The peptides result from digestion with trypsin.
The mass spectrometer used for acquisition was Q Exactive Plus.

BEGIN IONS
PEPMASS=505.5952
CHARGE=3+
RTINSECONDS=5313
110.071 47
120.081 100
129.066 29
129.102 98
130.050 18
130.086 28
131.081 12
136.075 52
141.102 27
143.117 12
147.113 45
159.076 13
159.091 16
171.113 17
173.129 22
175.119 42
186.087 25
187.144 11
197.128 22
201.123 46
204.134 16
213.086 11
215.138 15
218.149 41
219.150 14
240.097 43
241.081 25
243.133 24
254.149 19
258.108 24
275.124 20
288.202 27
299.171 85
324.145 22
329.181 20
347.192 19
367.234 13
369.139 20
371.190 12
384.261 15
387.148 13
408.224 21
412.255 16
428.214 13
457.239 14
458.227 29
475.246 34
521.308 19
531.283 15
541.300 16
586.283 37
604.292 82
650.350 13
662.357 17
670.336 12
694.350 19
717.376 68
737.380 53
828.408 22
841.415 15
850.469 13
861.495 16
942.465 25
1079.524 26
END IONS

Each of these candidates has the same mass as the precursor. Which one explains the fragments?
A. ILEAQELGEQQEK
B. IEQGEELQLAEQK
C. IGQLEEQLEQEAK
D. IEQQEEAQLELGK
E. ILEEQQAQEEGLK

Pick C, IGQLEEQLEQEAK. The matched b and y ions number 1 for A, 5 for B, 11 for C, 4 for D and 1 for E.

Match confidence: 99%
Labelled peaks: 129.102: y1-H2O | 130.086: y1-NH3 | 143.117: a2 | 147.113: y1 | 171.113: b2 | 201.123: y2-NH3 | 218.149: y2 | 299.171: b3 | 329.181: y3-H2O | 347.192: y3 | 369.139: internal EEQ-H2O | 371.190: internal QLE | 384.261: a4 | 387.148: internal EEQ | 412.255: b4 | 428.214: internal GQLE | 457.239: y4-H2O | 458.227: y4-NH3 | 475.246: y4 | 541.300: b5 | 586.283: y5-H2O | 604.292: y5 | 670.336: b6 | 717.376: y6 | 828.408: y7-NH3